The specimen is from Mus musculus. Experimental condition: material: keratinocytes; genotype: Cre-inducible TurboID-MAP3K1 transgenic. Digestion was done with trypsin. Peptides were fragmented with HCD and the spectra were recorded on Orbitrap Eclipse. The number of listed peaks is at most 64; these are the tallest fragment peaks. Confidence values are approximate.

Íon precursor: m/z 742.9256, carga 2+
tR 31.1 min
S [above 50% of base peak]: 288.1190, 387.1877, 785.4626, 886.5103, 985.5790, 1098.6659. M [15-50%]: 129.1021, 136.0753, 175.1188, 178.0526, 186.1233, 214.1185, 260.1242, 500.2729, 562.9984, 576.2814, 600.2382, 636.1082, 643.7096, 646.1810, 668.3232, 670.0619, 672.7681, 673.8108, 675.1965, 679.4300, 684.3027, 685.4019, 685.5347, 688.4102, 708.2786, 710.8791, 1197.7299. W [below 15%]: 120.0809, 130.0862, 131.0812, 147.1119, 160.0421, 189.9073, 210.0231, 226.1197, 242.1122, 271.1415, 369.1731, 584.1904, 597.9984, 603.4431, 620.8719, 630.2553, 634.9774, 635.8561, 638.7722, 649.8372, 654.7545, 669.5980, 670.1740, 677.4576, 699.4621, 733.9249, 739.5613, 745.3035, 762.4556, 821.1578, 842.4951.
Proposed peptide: TE(+57.02)VLVTPAGVASKR
Confidence: 50%
Other candidates: (+57.02)-TEVLVTPAGVASKR (20%); something unlisted (30%)
Peak annotations for the first candidate: 175.1188: y1; 226.1197: PAG internal; 260.1242: a2; 288.1190: b2; 369.1731: b3-H2O; 387.1877: b3; 500.2729: b4; 688.4102: y7; 733.9249: prec-H2O(2+); 785.4626: y8; 886.5103: y9; 985.5790: y10; 1098.6659: y11; 1197.7299: y12